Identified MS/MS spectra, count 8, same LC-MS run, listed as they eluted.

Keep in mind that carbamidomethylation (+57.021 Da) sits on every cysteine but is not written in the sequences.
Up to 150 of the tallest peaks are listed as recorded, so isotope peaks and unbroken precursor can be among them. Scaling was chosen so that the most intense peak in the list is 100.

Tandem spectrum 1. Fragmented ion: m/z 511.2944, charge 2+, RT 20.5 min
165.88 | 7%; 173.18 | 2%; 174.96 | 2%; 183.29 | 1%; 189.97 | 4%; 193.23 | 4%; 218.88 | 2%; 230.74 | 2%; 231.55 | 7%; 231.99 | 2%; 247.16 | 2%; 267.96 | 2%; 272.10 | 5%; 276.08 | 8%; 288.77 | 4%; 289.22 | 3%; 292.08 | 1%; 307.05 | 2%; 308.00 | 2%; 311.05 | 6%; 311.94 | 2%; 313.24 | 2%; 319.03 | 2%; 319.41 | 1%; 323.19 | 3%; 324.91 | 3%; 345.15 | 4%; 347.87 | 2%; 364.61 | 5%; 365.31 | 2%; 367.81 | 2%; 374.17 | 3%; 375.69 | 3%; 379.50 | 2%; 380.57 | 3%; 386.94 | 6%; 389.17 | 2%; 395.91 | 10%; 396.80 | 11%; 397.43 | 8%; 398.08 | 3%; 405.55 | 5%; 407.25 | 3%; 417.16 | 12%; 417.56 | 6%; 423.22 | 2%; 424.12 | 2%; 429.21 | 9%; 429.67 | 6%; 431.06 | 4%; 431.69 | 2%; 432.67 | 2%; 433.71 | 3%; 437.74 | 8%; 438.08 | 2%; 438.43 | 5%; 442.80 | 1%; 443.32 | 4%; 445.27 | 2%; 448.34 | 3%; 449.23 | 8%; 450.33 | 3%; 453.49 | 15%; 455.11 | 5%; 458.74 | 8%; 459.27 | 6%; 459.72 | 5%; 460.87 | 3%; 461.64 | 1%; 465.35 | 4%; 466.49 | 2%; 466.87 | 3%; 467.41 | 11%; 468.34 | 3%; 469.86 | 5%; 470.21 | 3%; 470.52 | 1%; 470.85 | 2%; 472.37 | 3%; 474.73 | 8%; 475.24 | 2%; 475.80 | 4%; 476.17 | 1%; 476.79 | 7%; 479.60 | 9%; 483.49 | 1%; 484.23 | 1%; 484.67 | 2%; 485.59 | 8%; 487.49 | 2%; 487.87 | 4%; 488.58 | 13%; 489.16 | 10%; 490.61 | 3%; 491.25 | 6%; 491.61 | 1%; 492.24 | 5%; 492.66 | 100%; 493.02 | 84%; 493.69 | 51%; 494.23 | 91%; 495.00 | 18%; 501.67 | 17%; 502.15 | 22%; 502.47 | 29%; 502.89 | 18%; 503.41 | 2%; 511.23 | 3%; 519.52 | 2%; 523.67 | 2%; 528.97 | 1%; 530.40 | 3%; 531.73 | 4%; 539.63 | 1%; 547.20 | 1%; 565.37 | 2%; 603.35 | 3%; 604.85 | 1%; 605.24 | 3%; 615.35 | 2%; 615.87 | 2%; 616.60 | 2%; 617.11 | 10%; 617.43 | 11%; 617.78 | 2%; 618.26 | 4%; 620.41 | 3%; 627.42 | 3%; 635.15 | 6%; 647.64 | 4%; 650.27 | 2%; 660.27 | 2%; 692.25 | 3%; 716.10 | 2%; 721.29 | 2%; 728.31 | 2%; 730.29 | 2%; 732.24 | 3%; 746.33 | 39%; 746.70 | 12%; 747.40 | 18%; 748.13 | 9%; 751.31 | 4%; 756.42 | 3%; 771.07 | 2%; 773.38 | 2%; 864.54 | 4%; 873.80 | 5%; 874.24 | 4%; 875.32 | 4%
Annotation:
  174.96 y1
  289.22 y2
  417.16 y3
  617.43 y5
  746.33 y6
  276.08 b2
  605.24 b5
  502.47 prec-H2O++
Top hit: FKESIKNR (very likely)

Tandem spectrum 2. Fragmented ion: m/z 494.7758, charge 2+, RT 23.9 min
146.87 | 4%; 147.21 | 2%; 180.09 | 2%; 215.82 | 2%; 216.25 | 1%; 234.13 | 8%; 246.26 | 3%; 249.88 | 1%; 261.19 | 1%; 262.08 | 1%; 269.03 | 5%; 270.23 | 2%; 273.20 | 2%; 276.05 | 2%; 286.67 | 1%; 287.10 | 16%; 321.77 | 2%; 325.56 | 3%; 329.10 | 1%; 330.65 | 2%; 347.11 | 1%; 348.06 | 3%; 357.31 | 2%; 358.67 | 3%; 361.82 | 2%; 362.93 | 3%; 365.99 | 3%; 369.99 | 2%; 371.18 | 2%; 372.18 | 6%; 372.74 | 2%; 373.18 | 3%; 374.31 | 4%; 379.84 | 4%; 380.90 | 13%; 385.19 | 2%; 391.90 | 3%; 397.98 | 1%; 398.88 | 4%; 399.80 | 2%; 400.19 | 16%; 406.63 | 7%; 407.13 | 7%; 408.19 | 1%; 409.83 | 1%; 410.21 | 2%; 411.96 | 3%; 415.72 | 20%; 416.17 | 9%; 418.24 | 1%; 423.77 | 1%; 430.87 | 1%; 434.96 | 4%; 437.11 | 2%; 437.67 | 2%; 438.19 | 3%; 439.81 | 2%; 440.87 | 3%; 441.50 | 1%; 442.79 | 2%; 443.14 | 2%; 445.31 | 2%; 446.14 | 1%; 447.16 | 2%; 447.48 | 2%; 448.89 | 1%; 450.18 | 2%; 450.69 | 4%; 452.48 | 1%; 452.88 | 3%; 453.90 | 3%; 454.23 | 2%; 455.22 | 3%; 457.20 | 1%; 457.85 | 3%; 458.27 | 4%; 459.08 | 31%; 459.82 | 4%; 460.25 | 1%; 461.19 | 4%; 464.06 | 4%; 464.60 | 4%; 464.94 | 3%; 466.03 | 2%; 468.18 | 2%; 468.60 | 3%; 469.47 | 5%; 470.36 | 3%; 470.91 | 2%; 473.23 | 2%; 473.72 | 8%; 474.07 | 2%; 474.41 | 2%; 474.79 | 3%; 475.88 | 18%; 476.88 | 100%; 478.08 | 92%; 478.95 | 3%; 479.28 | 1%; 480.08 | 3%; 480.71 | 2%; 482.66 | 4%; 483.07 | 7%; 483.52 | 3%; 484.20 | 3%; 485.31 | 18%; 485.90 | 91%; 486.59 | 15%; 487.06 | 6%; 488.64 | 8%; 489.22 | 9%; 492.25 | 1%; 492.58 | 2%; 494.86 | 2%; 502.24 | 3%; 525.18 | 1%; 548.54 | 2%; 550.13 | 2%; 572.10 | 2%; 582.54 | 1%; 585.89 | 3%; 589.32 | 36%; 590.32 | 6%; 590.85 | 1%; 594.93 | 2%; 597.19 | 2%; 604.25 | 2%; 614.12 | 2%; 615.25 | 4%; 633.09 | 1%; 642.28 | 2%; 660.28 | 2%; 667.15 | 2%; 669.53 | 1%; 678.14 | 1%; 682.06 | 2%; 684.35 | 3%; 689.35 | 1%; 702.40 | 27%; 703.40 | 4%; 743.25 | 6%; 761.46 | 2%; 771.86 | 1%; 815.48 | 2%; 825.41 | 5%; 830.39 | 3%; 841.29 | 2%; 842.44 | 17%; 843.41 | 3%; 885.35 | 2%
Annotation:
  502.24 y4
  589.32 y5
  702.40 y6
  830.39 y7
  415.72 y7++
  459.08 y8++
  287.10 b3
  400.19 b4
  615.25 b6
  743.25 b7
  842.44 b8
  684.35 y6-H2O
  269.03 b3-H2O
  825.41 b8-NH3
  485.90 prec-H2O++
  486.59 prec-NH3++
  590.32 y5 M+1
  703.40 y6 M+1
  843.41 b8 M+1
Top hit: ASQLSQQVK (near certain)

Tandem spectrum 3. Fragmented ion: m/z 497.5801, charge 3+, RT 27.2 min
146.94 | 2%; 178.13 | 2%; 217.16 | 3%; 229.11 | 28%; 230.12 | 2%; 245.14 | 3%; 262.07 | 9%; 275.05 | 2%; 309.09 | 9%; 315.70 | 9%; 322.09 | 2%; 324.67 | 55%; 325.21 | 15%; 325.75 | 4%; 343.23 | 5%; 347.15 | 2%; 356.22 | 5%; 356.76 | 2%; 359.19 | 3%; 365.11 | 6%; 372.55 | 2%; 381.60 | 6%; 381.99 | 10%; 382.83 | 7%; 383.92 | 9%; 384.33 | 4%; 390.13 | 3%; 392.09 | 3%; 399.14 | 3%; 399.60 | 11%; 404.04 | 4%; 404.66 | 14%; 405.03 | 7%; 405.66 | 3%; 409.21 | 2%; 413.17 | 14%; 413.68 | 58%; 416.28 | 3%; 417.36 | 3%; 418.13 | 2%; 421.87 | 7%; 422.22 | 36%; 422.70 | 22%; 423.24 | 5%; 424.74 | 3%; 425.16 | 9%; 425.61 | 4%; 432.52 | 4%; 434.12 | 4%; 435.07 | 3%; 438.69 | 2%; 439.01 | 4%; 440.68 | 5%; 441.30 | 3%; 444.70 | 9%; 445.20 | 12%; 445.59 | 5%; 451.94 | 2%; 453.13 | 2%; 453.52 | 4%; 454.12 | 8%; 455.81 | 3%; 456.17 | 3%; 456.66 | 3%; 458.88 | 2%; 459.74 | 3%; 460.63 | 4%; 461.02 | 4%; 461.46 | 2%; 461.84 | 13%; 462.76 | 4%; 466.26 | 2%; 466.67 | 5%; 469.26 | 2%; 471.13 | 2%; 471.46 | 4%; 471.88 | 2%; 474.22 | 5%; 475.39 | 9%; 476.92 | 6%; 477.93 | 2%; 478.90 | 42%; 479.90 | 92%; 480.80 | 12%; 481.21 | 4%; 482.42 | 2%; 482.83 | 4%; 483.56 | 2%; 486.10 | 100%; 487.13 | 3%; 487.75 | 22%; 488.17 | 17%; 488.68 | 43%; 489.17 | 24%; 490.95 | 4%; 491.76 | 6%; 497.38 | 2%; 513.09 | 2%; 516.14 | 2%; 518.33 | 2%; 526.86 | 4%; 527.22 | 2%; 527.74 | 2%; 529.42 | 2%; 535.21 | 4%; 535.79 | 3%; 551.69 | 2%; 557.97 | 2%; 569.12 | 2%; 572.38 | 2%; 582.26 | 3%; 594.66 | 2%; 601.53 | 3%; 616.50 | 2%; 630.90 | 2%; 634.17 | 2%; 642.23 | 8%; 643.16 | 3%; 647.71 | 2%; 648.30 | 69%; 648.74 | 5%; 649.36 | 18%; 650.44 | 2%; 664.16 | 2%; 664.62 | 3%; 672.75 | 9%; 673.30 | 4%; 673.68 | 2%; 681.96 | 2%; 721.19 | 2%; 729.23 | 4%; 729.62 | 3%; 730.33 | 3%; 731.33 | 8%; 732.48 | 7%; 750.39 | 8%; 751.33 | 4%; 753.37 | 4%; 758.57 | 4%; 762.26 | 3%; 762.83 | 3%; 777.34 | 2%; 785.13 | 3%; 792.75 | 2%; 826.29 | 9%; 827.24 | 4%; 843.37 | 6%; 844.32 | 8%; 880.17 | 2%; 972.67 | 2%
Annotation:
  422.22 y3
  648.30 y5
  324.67 y5++
  381.99 y6++
  425.16 y7++
  456.17 b4
  229.11 b4++
  527.22 b5
  642.23 b6
  843.37 b8
  672.75 b12++
  309.09 b3-H2O
  413.17 b8-H2O++
  461.84 b9-H2O++
  643.16 b6 M+1
Top hit: IRGEADSNPEFQK (near certain)

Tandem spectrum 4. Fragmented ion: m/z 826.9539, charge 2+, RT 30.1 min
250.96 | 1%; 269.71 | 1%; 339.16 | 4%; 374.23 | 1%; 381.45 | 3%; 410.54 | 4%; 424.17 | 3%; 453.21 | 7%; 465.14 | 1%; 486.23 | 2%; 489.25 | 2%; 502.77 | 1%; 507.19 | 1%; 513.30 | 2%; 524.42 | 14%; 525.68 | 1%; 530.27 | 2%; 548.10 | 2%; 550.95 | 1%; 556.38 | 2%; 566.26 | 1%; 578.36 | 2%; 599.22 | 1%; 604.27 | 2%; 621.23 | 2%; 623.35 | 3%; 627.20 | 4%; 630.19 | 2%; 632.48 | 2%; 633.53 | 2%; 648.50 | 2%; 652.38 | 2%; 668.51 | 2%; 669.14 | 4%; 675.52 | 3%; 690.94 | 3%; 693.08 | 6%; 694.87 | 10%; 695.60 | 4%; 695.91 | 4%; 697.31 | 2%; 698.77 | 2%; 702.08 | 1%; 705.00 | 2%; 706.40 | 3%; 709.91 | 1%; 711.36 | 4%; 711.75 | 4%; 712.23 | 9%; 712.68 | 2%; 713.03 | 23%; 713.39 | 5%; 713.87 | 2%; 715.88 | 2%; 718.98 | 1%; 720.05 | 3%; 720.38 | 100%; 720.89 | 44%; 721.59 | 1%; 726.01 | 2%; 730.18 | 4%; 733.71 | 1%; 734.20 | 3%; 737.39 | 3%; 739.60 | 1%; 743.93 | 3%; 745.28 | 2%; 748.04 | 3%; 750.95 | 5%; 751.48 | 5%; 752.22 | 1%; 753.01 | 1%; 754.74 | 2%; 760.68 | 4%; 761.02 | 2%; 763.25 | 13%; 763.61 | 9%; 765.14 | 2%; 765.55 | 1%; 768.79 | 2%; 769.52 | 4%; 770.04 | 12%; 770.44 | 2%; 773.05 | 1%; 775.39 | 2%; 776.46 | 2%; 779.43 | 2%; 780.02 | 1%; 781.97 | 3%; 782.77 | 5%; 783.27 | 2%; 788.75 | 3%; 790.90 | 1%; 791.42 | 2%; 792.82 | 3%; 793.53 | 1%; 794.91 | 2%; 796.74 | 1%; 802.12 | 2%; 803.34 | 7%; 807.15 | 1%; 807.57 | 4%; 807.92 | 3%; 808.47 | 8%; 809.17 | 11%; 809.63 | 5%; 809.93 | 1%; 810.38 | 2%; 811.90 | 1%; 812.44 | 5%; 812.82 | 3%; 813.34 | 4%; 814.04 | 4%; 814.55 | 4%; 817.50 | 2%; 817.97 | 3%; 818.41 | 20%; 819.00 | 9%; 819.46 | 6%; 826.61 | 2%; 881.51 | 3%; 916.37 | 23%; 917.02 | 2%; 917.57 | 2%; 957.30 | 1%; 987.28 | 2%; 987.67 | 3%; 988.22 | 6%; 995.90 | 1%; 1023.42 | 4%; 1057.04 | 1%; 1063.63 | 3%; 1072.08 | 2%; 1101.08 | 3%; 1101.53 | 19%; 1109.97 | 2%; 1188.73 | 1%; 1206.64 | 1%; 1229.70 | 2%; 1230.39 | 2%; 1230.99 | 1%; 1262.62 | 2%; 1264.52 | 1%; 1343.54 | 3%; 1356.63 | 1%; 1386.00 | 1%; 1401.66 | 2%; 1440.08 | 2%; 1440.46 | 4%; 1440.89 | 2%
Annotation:
  623.35 y7
  916.37 y10
  1101.53 y12
  720.89 y15++
  770.04 y16++
  424.17 b4
  737.39 b7
  817.50 b8-NH3
  1401.66 b15-H2O
  524.42 a5
Top hit: NVPLKNAPPVSASGSSK (near certain)

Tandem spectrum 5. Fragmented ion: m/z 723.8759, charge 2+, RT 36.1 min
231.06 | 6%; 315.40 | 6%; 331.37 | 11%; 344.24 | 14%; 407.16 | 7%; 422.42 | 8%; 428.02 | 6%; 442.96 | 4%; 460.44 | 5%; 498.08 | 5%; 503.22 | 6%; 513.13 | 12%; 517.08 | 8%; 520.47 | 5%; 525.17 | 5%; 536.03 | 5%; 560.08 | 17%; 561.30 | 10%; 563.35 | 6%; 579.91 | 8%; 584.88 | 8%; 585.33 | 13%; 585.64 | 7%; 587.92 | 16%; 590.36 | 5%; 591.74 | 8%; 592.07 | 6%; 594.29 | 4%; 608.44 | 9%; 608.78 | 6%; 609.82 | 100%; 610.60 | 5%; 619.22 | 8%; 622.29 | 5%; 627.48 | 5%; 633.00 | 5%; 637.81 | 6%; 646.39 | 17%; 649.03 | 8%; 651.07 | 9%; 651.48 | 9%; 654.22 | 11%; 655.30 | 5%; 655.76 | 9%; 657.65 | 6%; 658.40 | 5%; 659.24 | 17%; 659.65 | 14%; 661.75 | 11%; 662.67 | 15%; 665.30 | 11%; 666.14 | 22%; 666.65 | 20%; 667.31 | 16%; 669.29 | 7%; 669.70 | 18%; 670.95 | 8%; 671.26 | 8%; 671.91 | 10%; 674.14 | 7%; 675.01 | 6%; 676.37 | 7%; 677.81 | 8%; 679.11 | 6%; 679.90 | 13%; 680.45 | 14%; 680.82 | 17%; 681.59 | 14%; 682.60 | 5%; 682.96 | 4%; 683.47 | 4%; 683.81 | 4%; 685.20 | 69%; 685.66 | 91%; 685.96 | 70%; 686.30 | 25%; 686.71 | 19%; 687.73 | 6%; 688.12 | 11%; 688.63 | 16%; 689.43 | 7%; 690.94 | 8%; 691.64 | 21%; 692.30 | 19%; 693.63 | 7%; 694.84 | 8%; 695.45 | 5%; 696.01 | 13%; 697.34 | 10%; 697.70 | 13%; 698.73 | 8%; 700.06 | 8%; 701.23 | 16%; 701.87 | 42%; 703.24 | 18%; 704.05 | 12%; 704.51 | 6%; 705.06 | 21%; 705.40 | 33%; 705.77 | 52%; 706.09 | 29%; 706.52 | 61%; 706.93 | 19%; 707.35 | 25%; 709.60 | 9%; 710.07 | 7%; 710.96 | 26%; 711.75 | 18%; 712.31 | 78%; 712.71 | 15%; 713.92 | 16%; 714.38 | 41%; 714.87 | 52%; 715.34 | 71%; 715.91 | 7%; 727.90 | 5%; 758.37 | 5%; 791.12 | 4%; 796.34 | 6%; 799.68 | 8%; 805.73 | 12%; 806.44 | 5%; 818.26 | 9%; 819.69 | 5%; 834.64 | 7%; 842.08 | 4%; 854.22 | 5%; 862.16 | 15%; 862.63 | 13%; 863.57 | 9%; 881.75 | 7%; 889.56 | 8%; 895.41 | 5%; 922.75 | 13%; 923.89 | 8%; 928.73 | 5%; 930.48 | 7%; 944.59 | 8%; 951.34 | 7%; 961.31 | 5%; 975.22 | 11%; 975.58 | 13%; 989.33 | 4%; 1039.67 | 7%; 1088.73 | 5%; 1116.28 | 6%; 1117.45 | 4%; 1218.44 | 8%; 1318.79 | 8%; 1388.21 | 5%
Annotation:
  517.08 y5
  646.39 y6
  862.16 y8
  975.58 y9
  585.33 b5
  930.48 b8
  669.29 b6-NH3
  714.87 prec-H2O++
Top hit: KTELLTDEADGVR (very likely)

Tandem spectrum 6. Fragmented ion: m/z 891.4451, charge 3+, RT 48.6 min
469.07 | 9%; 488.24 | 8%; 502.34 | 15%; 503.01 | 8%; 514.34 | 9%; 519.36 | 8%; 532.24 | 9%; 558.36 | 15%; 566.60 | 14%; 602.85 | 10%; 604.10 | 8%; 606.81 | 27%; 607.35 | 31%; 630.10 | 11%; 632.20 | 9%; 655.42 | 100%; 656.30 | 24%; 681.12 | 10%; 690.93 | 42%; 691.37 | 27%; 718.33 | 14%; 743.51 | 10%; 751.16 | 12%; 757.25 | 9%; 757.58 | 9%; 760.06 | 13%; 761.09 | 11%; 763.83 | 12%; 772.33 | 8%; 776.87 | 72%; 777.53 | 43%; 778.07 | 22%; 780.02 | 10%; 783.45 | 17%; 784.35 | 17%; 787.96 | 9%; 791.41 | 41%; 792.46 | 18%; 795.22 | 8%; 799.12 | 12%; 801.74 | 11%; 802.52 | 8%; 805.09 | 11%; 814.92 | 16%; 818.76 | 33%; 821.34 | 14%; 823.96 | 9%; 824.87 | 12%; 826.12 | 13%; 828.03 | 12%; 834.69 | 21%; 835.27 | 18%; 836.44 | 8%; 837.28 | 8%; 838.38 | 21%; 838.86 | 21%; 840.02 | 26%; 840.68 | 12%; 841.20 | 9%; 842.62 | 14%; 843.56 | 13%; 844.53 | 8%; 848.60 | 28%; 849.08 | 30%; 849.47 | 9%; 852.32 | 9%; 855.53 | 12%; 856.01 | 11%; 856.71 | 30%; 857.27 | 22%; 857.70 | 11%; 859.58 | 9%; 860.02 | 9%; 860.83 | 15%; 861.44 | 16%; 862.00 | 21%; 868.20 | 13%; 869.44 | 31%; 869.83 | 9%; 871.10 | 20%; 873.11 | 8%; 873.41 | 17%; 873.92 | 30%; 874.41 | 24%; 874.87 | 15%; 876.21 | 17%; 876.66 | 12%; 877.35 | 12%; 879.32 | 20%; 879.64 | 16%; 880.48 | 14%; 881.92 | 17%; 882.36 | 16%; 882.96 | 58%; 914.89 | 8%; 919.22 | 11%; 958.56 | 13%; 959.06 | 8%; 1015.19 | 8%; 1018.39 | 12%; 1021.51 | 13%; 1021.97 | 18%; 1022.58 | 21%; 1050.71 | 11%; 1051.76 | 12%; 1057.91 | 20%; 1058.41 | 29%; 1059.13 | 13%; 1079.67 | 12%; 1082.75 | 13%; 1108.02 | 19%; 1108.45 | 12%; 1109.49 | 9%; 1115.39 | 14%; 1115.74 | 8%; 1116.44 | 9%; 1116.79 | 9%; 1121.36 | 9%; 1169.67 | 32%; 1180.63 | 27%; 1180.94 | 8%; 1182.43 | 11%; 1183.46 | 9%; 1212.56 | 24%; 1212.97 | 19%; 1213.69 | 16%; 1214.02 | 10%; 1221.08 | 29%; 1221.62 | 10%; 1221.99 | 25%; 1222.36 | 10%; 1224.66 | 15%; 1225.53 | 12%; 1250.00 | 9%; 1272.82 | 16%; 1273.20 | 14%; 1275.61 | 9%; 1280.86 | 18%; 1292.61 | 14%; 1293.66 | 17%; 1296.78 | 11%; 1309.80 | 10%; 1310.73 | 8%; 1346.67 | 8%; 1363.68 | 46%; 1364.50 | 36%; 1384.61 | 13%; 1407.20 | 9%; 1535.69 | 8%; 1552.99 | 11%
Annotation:
  607.35 y5
  791.41 y7
  1115.74 y10
  1309.80 y12
  655.42 y12++
  690.93 y13++
  914.89 y17++
  958.56 y18++
  1051.76 y20++
  1180.63 y22++
  1272.82 y24++
  757.25 b7
  1292.61 b12
  1363.68 b13
  828.03 b16++
  1221.08 b23++
  792.46 y7 M+1
  1310.73 y12 M+1
  1364.50 b13 M+1
Top hit: KPSEESVSGFEDAPPPVKPSFIDGR (near certain)

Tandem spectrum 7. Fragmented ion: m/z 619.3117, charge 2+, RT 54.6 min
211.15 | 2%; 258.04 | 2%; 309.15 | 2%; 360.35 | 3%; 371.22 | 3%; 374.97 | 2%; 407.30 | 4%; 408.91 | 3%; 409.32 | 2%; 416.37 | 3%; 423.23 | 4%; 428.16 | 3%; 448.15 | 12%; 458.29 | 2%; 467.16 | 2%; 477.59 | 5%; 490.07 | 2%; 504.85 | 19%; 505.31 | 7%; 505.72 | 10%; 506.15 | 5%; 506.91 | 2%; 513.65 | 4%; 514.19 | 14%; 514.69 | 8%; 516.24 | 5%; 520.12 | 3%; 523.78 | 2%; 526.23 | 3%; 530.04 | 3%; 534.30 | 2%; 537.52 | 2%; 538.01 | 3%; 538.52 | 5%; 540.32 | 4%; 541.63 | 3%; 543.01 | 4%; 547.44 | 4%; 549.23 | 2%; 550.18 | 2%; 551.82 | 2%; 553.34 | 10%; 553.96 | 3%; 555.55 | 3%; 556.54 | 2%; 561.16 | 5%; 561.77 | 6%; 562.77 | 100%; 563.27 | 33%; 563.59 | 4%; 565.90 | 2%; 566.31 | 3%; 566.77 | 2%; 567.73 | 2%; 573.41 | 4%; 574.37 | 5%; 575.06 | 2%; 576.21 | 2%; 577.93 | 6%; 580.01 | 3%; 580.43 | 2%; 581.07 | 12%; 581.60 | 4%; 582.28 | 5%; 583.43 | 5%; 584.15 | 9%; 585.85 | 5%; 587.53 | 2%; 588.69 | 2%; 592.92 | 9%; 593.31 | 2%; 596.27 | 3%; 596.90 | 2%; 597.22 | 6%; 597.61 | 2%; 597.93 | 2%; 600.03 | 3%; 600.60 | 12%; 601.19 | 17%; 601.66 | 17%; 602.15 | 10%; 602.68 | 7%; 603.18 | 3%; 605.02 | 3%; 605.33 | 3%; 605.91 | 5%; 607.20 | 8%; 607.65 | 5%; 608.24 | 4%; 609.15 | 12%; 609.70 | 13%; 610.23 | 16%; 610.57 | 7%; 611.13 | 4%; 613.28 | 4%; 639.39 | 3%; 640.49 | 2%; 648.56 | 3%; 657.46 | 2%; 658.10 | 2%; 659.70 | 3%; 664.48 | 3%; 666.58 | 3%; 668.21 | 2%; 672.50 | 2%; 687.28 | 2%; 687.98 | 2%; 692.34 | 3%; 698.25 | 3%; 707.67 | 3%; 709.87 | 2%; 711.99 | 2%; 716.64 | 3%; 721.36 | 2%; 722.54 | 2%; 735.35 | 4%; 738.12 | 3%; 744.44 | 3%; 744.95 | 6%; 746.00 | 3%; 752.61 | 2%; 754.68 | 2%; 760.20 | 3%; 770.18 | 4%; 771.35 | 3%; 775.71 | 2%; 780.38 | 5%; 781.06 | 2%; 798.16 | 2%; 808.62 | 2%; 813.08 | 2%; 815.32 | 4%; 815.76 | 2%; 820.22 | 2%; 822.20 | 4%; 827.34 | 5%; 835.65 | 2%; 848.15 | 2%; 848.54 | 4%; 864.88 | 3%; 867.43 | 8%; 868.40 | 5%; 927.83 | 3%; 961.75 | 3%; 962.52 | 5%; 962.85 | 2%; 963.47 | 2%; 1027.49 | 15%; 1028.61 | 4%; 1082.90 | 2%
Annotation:
  423.23 y3
  780.38 y6
  867.43 y7
  1027.49 y8
  514.19 y8++
  562.77 y9++
  211.15 b2
  371.22 b3
  458.29 b4
  815.32 b7
  553.34 b5-H2O
  610.23 prec-H2O++
  868.40 y7 M+1
  1028.61 y8 M+1
Top hit: LPCSLEDLYK (near certain)

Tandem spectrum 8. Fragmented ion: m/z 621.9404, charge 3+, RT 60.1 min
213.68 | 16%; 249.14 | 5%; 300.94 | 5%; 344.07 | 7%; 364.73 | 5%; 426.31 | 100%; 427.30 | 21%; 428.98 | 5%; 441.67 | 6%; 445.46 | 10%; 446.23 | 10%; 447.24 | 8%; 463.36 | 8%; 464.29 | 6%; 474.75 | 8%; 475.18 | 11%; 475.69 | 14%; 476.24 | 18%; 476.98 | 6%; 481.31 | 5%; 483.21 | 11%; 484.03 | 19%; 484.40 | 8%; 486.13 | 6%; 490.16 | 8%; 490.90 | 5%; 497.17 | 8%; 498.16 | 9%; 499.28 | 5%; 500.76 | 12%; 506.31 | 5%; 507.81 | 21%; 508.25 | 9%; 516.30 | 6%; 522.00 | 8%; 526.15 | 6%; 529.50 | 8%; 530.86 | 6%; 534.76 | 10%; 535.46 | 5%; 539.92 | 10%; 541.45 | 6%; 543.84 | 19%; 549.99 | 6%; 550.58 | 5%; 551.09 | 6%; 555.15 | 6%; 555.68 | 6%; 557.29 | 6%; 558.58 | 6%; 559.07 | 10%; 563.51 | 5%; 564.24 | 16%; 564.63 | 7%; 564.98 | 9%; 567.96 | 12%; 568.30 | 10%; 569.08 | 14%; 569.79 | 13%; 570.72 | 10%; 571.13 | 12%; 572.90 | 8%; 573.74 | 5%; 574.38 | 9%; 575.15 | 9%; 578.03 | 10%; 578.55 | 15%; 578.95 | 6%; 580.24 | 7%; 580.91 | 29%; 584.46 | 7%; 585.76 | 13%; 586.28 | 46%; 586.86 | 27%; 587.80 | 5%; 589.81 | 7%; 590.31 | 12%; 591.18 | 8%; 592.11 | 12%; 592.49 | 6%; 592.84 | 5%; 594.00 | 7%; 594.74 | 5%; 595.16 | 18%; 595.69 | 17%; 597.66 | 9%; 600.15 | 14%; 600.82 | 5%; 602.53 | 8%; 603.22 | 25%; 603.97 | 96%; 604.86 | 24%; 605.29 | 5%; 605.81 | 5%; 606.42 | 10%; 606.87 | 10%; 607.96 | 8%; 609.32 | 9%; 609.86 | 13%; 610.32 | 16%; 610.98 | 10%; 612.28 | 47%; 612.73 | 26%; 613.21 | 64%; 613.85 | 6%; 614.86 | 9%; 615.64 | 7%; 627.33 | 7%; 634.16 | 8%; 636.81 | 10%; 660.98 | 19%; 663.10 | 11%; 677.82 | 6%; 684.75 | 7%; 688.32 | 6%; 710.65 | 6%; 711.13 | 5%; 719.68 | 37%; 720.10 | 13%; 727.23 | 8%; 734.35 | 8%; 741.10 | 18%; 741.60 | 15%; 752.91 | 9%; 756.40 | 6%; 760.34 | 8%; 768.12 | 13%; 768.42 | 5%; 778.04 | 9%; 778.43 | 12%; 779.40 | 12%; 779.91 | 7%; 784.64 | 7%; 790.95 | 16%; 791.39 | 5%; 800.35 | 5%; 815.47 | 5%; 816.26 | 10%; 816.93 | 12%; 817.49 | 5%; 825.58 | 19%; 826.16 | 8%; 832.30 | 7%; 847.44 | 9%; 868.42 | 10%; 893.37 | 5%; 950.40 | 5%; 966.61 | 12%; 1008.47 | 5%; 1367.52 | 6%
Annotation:
  426.31 y4
  612.28 y6
  428.98 y8++
  543.84 y10++
  636.81 y11++
  825.58 y14++
  445.46 b4
  778.43 b6
  893.37 b7
  1008.47 b8
  1367.52 b11
  719.68 b12++
  574.38 b5-H2O
Top hit: TLETFWDDEDDAPGPR (near certain)

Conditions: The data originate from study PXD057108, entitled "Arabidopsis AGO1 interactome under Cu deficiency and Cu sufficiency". Material from Arabidopsis thaliana was analysed. The study searches for proteins interacting with ARGONAUTE 1 (AGO1) in Arabidopsis seedlings grown under copper deficiency or copper sufficiency. Twin-Strep-tagged AGO1 complexes from independent transgenic lines were affinity purified and identified by tandem MS, with a TST-GFP line as a control for nonspecific binding. Experimental condition: strain: Col-0; material: seedlings; time: 12 days growth; extract: Strep-Tactin affinity purification of TST-AGO1 complexes. The digestion used trypsin. Instrument: Orbitrap Fusion, CID. The fragment scans are low resolution (about ±0.5 m/z).